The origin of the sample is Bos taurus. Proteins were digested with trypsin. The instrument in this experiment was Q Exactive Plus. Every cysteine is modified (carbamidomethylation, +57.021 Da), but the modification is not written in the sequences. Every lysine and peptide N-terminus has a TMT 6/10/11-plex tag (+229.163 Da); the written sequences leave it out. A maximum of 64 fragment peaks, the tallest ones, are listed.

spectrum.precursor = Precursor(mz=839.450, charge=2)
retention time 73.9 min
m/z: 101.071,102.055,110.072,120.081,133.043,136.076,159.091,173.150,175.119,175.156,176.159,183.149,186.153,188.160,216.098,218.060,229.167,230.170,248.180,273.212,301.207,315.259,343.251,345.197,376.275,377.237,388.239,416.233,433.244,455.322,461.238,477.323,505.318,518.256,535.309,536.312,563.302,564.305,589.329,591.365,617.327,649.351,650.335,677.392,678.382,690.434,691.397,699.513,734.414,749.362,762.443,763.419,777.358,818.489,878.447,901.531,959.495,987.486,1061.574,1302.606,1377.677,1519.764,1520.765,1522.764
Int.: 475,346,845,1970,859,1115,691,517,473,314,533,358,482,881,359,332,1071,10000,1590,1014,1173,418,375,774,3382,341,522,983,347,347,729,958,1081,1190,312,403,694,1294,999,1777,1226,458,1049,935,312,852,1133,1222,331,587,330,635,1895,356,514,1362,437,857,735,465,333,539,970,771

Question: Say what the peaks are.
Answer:
- 376.275: y(1) +K
- 505.318: y(2) +E
- 691.397: y(3) +W
- 901.531: y(5) +PL
- 1061.574: y(6) +C
- 1377.677: y(9) +CGV
- 301.207: b(1) +A
- 461.238: b(2) +C
- 518.256: b(3) +G
- 617.327: b(4) +V
- 777.358: b(5) +C
- 987.486: b(7) +PL
- 1302.606: b(9) +WE
- 273.212: a(1)
- 433.244: a(2)
- 589.329: a(4)
- 749.362: a(5)
- 959.495: a(7)
- 102.055: imm. E
- 133.043: imm. C(cam)
- 159.091: imm. W
- 230.170: whole tag

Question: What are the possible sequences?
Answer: ACGVCPLWEK (confidence 99%)

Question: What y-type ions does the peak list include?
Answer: y1, y2, y3, y5, y6 and y9.

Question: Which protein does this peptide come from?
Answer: Complement component C7 (C7, Q29RQ1), residues 772 to 781.